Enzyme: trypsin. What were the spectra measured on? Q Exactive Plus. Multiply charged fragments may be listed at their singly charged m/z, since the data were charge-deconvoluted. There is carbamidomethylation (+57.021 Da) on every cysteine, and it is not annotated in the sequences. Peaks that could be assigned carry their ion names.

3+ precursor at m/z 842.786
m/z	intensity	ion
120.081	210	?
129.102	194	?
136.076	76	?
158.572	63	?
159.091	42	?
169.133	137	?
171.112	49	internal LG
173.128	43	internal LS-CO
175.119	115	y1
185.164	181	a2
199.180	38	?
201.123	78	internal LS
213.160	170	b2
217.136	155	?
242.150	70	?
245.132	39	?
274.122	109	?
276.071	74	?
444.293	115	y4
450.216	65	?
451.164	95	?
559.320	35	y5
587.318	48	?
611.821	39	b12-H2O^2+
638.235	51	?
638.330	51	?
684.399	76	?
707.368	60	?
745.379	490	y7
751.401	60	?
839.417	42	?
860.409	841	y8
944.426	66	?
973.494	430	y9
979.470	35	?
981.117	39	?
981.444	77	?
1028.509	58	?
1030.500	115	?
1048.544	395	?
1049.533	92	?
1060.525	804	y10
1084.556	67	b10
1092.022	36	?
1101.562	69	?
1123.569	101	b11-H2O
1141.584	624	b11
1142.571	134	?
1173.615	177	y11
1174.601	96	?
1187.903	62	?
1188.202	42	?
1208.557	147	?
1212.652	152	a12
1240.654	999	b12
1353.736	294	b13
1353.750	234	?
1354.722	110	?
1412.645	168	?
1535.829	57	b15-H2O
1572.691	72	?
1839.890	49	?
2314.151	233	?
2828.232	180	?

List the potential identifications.
VILGEDREATGVLLSIDGEDGIVR
How sure: secure
Other contenders: none found

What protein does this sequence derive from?
Transcription elongation factor SPT5 (SUPT5H, O00267), residues 1043 to 1066.

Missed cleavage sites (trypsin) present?
Yes, 1; the enzyme did not cut after R7.